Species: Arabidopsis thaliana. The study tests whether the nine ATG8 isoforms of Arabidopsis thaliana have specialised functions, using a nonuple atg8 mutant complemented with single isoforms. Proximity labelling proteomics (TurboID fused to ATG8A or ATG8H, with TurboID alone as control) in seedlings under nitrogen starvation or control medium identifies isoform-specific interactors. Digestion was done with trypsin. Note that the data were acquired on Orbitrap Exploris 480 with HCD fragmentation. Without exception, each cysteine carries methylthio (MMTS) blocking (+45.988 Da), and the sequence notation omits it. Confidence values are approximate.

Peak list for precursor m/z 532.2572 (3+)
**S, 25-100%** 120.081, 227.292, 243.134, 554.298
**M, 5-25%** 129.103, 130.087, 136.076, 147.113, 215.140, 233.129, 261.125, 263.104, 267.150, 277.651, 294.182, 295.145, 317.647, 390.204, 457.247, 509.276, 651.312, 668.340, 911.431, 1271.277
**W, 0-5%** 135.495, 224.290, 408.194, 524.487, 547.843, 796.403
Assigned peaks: imm. F 120.081 | y1-H2O 129.103 | y1-NH3 130.087 | imm. Y 136.076 | y1 147.113 | a2 215.140 | PY-CO internal 233.129 | b2 243.134 | PY internal 261.125 | FD internal 263.104 | FF-CO internal 267.150 | y4++ 277.651 | y2 294.182 | FF internal 295.145 | b3 390.204 | PYF internal 408.194 | y3 457.247 | y4 554.298 | y5-NH3 651.312 | y5 668.340 | y6 796.403 | y7 911.431
Candidate: LEFFFDQNPYFK (confidence 99%)
PTMs: none
Calculated monoisotopic mass: 1593.7504 Da
Bond coverage: 9 of 11
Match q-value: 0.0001
Neutral mass: 1593.750 Da
Residues the ladder does not order: L1-E2